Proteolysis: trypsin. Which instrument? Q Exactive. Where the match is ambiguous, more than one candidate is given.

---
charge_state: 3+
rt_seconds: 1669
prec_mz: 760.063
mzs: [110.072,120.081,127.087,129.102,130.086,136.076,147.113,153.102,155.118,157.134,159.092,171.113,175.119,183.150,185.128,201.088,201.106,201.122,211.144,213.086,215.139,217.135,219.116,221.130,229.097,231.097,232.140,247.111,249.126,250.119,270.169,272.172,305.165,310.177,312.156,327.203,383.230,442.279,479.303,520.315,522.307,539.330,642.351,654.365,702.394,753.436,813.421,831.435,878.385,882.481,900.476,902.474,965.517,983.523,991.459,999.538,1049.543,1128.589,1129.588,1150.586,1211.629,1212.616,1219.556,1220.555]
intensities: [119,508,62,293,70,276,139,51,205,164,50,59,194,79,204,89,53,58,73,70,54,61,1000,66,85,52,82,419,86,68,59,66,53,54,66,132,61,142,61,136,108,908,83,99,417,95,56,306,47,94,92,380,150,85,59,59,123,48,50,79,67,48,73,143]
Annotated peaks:
- 175.119: y(1)
- 232.140: y(2)
- 442.279: y(4)
- 539.330: y(5)
- 270.169: y(5)²⁺
- 702.394: y(6)
- 831.435: y(7)
- 902.474: y(8)
- 1049.543: y(9)
- 1150.586: y(10)
- 247.111: b(2)
- 900.476: b(8)
- 999.538: b(9)
- 1128.589: b(10)
- 522.307: y(5)-NH3
- 813.421: y(7)-H2O
- 219.116: a(2)
- 171.113: LG internal
- 183.150: PL-CO internal
- 201.088: AE internal
- 211.144: PL internal
- 213.086: ET-H2O internal
- 231.097: ET internal
- 327.203: PTK internal
- 654.365: PTKPMV internal
- 120.081: imm F
- 136.076: imm Y
- 1129.588: b(10) M+1
Suggested sequence: M(+15.99)VPTKPMVVETFAEYPPLGR - medium / MVPTKPM(+15.99)VVETFAEYPPLGR - very low